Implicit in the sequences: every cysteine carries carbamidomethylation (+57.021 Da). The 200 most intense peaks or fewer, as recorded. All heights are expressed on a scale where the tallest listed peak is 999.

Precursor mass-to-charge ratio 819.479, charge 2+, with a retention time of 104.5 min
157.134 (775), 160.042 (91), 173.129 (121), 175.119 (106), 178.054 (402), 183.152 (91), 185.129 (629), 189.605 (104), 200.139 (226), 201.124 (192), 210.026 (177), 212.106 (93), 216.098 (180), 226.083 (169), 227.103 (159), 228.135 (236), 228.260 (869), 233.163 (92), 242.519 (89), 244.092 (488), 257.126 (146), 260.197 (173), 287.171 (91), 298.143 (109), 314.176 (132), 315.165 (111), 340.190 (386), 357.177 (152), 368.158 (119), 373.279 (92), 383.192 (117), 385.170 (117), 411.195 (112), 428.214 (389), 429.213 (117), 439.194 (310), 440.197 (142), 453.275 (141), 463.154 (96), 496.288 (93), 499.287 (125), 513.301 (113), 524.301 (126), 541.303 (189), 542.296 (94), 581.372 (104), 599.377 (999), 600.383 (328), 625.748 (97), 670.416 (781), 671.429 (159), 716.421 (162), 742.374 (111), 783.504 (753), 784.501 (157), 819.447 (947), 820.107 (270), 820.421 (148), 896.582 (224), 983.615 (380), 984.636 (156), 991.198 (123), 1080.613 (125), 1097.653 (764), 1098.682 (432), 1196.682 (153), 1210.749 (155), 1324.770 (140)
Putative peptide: AIENINSIIAPELLK (near certain)
Mods: none
Molecular formula: C74H128N18O23
Calculated monoisotopic mass: 1636.9400 Da
Intensity explained: 60%
Measured neutral mass: 1636.943 Da
Order not shown by the fragments: A1-I2, P11-E12, L14-K15
Ions assigned: [(157.134, "a(2)"), (173.129, "internal SI-CO"), (185.129, "b(2)"), (200.139, "internal NI-CO"), (201.124, "internal SI"), (216.098, "internal EN-CO"), (226.083, "internal EN-H2O"), (227.103, "internal PE"), (228.135, "internal NI"), (244.092, "internal EN"), (260.197, "y(2)"), (314.176, "b(3)"), (315.165, "internal INS"), (340.190, "internal PEL"), (357.177, "internal IEN"), (373.279, "y(3)"), (411.195, "b(4)-NH3"), (428.214, "b(4)"), (429.213, "internal NINS"), (513.301, "a(5)"), (541.303, "b(5)"), (581.372, "y(5)-H2O"), (599.377, "y(5)"), (600.383, "y(5) M+1"), (670.416, "y(6)"), (742.374, "b(7)"), (783.504, "y(7)"), (784.501, "y(7) M+1"), (896.582, "y(8)"), (983.615, "y(9)"), (1097.653, "y(10)"), (1210.749, "y(11)"), (1324.770, "y(12)")]

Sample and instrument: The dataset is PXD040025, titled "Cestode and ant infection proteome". Species: Temnothorax nylanderi. Peptides were produced with trypsin as the protease. Acquisition: HCD on Q Exactive HF.